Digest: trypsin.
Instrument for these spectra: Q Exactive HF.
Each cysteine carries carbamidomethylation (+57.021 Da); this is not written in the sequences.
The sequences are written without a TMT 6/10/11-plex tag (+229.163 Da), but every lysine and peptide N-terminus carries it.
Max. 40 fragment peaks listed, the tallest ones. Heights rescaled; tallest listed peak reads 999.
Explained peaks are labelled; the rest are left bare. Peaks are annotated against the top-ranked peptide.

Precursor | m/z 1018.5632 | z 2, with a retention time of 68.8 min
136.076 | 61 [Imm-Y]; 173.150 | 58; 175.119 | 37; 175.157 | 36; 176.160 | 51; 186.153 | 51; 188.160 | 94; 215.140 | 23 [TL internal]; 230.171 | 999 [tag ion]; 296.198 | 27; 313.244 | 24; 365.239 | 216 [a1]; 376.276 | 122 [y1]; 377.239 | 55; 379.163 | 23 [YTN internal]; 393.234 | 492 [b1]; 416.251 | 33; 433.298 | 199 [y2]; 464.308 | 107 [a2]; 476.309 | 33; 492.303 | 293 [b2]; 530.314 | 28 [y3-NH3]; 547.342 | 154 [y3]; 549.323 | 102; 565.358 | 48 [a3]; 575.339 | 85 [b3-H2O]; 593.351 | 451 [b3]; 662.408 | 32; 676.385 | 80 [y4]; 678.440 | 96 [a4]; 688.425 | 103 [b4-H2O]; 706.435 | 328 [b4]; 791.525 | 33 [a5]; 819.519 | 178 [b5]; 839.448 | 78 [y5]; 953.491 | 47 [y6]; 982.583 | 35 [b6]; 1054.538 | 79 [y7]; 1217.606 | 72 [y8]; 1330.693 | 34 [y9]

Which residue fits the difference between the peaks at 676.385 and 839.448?
The distance between the peaks is 163.063, which fits the residue mass of tyrosine (Y), 163.063.

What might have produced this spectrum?
  YVTLIYTNYENGK (confidence 0.99)

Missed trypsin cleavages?
No.

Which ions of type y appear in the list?
y1, y2, y3, y4, y5, y6, y7, y8 and y9.